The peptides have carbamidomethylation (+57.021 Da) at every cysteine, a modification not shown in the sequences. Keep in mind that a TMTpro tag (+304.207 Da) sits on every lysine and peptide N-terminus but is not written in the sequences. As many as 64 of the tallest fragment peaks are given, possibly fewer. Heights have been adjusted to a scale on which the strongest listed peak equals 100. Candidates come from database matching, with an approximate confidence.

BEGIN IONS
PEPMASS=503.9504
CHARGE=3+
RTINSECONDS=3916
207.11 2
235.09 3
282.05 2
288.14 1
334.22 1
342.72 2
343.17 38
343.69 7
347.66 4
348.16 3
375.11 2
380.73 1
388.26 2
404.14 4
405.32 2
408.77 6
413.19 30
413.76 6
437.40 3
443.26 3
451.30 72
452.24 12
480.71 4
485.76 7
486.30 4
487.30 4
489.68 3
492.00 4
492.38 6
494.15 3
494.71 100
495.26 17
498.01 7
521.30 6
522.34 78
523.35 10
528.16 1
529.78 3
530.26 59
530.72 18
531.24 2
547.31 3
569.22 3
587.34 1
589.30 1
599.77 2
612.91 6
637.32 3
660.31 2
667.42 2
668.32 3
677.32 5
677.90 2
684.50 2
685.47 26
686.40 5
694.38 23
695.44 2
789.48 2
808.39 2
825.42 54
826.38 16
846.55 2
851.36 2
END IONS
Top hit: AFNGMYAK (confidence 0.99)
Molecular formula: C57[13C]14H110N12[15N]4O17S | Monoisotopic mass: 1508.8307 Da | Precursor mass error: -0.9 ppm | Bond coverage: 5 of 7 | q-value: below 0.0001 | Neutral mass: 1508.829 Da
Interpreted peaks:
343.17  y3²⁺
347.66  b4²⁺
408.77  y4²⁺
413.19  b5²⁺
437.40  y5²⁺
451.30  y1
452.24  y1 13C
494.71  b6²⁺ or y6²⁺
522.34  y2
530.26  b7²⁺
637.32  b3
667.42  y3-H2O
677.32  b4-NH3
685.47  y3
686.40  y3 13C
694.38  b4
695.44  b4 13C
825.42  b5
826.38  b5 13C

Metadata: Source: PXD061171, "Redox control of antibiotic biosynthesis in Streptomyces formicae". The sample originates from Streptomyces formicae. The sample: material: whole-cell biomass; medium: SFM agar; time: 5 days growth. Protease: trypsin. Recorded with CID fragmentation (instrument: Orbitrap Eclipse). The fragment scans are low resolution (about ±0.5 m/z).